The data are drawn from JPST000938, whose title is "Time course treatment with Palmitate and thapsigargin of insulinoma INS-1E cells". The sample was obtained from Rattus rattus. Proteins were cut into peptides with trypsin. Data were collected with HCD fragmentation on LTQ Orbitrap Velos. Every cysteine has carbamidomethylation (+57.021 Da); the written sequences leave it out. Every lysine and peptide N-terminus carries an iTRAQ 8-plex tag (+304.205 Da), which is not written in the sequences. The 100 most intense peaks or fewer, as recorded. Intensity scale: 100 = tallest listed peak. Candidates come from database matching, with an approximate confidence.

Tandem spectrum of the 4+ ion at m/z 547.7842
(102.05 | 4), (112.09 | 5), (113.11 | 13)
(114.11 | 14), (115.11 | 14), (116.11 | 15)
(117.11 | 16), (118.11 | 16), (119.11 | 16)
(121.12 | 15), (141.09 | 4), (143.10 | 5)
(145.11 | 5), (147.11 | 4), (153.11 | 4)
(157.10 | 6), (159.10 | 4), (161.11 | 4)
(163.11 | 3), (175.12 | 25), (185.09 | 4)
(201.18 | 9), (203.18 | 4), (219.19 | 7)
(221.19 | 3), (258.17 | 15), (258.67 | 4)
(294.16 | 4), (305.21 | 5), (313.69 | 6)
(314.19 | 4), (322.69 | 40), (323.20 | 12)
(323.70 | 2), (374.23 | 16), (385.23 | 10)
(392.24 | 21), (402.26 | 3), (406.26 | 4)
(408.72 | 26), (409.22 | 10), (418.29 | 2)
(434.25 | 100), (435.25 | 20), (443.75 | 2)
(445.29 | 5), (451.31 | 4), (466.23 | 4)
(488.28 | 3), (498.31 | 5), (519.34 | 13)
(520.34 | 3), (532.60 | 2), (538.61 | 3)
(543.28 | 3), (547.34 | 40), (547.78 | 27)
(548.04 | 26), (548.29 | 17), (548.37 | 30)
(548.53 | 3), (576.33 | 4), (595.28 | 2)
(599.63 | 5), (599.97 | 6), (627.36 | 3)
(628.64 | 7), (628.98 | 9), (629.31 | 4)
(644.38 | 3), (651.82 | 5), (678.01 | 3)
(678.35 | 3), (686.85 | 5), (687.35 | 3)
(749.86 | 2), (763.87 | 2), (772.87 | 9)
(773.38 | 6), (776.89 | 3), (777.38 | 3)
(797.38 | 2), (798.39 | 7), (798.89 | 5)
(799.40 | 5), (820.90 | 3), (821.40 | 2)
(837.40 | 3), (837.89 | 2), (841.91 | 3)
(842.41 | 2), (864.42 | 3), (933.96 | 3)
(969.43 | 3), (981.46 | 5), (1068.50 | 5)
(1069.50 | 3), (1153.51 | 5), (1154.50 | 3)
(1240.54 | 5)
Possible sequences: {"SPSPGRLEEDGDELARR": "99%"}
Calculated monoisotopic mass: 2187.1187 Da; Explained intensity: 54%; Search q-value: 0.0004; Protein: Oxygen-dependent coproporphyrinogen-III oxidase, mitochondrial (Cpox, Q3B7D0); Residues whose order the peaks leave open: P2-S3, P4-R6, G11-D12, A15-R16
Peak annotations: 175.12 is y1, 402.26 is y3, 258.17 is y4 2+, 644.38 is y5, 322.69 is y5 2+, 408.72 is y7 2+, 466.23 is y8 2+, 595.28 is y10 2+, 651.82 is y11 2+, 599.63 is y16 3+, 392.24 is b1, 576.33 is b3, 443.75 is b6 2+, 686.85 is b10 2+, 772.87 is b12 2+, 837.40 is b13 2+, 385.23 is y3-NH3, 498.31 is y4-NH3, 627.36 is y5-NH3, 313.69 is y5-H2O 2+, 749.86 is y13-NH3 2+, 841.91 is y15-NH3 2+, 763.87 is b12-H2O 2+, 543.28 is precursor-H2O 4+, 547.78 is precursor 4+, 157.10 is internal PS-CO, 185.09 is internal PS, 102.05 is Imm-E, 112.09 is Imm-R-NH3, 305.21 is cleaved tag, 113.11 is tag reporter, 114.11 is tag reporter, 115.11 is tag reporter, 116.11 is tag reporter, 117.11 is tag reporter, 118.11 is tag reporter, 119.11 is tag reporter, 121.12 is tag reporter, 258.67 is y4 2+ iso1, 314.19 is y5-H2O 2+ iso1, 323.20 is y5 2+ iso1, 323.70 is y5 2+ iso2, 409.22 is y7 2+ iso1, 548.04 is precursor 4+ iso1, 548.29 is precursor 4+ iso2, 548.53 is precursor 4+ iso3, 599.97 is y16 3+ iso1, 687.35 is b10 2+ iso1, 773.38 is b12 2+ iso1, 837.89 is b13 2+ iso1, 842.41 is y15-NH3 2+ iso1